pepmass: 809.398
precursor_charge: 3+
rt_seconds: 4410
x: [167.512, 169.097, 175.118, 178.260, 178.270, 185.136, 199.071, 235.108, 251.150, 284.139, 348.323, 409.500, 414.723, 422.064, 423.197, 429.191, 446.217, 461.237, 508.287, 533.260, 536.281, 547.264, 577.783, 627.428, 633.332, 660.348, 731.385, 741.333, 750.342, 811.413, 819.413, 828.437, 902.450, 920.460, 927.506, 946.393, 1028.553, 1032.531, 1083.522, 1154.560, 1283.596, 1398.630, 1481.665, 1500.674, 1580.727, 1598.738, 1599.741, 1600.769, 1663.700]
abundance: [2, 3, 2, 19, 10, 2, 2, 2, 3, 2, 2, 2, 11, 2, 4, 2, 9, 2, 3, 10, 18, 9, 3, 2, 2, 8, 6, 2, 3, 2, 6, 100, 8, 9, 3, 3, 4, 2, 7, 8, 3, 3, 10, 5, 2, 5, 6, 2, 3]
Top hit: HLGDIPWTYAEDTVPALTPC(pam)R
Confidence: likely, 75%
Marked peaks: int(PA) at 169.097, y1 at 175.118, int(YA) at 235.108, b2 at 251.150, int(PW) at 284.139, y7 2+ at 414.723, b4 at 423.197, y3-NH3 at 429.191, y3 at 446.217, a5 at 508.287, b9-H2O 2+ at 533.260, b5 at 536.281, y4 at 547.264, b10 2+ at 577.783, b6 at 633.332, y5 at 660.348, y6 at 731.385, b13-H2O 2+ at 741.333, b13 2+ at 750.342, y7-NH3 at 811.413, b7 at 819.413, y7 at 828.437, b8-H2O at 902.450, b8 at 920.460, y8 at 927.506, y9 at 1028.553, b9 at 1083.522, b10 at 1154.560, b11 at 1283.596, b12 at 1398.630, b13-H2O at 1481.665, b14-H2O at 1580.727, b14 at 1598.738, b14 isotope at 1599.741

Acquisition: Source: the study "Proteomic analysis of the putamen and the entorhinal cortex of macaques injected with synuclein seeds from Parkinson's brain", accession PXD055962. Experimental condition: organism: Papio (baboon). The proteins had been digested by trypsin. The mass spectrometer used was Orbitrap Fusion Lumos, with HCD as the fragmentation method.